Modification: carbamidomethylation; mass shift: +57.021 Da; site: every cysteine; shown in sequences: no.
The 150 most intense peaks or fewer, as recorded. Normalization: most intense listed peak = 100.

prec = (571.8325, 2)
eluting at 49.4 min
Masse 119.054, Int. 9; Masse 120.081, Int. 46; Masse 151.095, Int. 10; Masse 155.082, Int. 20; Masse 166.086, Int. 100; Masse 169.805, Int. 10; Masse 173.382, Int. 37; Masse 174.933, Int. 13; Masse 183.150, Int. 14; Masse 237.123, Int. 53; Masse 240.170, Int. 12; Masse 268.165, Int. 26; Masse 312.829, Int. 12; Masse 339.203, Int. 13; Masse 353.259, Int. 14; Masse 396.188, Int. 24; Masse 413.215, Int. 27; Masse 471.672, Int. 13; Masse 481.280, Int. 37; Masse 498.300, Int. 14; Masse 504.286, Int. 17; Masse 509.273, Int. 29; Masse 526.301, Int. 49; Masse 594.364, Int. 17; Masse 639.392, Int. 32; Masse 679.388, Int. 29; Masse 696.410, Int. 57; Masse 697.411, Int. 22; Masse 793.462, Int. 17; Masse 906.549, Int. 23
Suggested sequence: LGGANIIGPIAF (0.99)
Molecular formula: C54H87N13O14; Theoretical neutral mass: 1141.6495 Da; Precursor mass error: +0.8 ppm; Share of listed intensity explained: 70%; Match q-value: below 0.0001; Taxon: Ferrimicrobium acidiphilum; Termini: one end was not made by the enzyme; Order not shown by the fragments: L1-N5
Marked peaks:
120.081: imm(F)
155.082: internal GP
166.086: y1
237.123: y2
339.203: internal GPIA
396.188: b5-NH3
413.215: b5
504.286: y5
509.273: b6-NH3
526.301: b6
639.392: b7
679.388: b8-NH3
696.410: b8
697.411: b8 M+1
793.462: b9
906.549: b10

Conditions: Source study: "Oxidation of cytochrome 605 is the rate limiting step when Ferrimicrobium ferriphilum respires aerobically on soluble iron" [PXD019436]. Taxonomy: Ferrimicrobium acidiphilum DSM 19497. The protein sample was treated with trypsin for digestion. The fragmentation method was HCD, and the measurements were made on Orbitrap Fusion.